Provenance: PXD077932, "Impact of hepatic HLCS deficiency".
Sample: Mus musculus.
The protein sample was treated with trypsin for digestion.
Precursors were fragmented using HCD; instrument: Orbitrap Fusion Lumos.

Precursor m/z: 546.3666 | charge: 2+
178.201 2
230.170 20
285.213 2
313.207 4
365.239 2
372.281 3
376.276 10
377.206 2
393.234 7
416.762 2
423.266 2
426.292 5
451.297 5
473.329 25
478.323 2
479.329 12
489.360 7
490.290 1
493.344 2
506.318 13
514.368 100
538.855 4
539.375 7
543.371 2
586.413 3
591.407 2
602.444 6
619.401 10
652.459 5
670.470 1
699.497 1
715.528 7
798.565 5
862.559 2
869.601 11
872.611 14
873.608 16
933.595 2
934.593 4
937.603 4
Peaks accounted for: 230.170 is whole tag; 506.318 is b4; 376.276 is y1; 393.234 is b3; 489.360 is y2; 586.413 is y3; 365.239 is a3; 478.323 is a4; 699.497 is y4
Sequence: VHRLPLK(tmt) - 25%; else VHLRPLK(tmt) - 15%; else another sequence or form - 60%